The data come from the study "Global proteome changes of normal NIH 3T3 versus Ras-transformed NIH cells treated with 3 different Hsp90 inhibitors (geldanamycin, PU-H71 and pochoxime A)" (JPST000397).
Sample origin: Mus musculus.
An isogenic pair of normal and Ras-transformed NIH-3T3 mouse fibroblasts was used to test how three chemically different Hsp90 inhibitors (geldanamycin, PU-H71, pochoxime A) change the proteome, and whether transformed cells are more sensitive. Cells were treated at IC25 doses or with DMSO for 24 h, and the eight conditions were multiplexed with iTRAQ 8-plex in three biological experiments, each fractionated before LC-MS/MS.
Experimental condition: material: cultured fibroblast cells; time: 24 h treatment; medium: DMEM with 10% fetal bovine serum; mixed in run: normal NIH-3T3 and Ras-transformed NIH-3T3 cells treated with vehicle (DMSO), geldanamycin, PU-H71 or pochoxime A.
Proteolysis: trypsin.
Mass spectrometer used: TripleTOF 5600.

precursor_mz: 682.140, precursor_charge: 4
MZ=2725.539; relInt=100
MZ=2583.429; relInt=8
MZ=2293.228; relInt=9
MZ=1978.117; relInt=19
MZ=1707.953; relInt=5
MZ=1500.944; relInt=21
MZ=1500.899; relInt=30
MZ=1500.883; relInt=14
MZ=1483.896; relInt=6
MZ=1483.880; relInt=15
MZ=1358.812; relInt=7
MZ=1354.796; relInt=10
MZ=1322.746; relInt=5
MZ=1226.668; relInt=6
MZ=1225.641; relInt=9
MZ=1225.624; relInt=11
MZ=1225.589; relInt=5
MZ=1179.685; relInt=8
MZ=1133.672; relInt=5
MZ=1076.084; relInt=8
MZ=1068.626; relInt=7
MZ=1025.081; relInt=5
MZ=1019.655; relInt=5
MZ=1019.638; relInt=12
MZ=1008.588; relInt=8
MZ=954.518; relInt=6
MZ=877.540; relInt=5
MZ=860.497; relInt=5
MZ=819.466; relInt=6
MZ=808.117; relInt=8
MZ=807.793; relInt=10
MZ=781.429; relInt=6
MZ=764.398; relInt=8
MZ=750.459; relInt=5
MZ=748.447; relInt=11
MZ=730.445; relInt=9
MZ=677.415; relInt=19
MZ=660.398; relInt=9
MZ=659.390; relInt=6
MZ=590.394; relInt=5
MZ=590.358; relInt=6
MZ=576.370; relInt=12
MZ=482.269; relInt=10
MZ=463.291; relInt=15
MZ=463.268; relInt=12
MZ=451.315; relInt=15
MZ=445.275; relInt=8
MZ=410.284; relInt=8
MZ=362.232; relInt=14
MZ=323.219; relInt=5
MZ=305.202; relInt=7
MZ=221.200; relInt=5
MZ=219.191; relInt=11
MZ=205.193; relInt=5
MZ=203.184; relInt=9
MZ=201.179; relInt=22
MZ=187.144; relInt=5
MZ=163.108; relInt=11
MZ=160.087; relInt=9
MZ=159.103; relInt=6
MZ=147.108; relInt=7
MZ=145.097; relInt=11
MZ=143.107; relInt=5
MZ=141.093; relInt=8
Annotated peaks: [(451.315, "y1"), (410.284, "y4 2+"), (1019.655, "y6"), (1500.899, "y10"), (1978.117, "y15"), (1025.081, "y16 2+"), (362.232, "b1"), (463.291, "b2"), (576.370, "b3"), (677.415, "b4"), (748.447, "b5"), (1225.641, "b10"), (590.394, "y2-NH3"), (1483.896, "y10-NH3"), (445.275, "b2-H2O"), (730.445, "b5-H2O"), (2725.539, "precursor")]
Peptide: (itraq8)-GTITAASGFDPLRDAEVLRK(itraq8)
Probability correct: 0.90
PTMs: an iTRAQ 8-plex tag on the N-terminus and an iTRAQ 8-plex tag on K20 | Chemical formula: C106[13C]14H201N33[15N]2O36 | Theoretical neutral mass: 2724.5384 Da | Intensity explained: 43% | Backbone bonds with an ion: 9 of 19 | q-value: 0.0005 | From protein: Annexin A11 (Anxa11, P97384)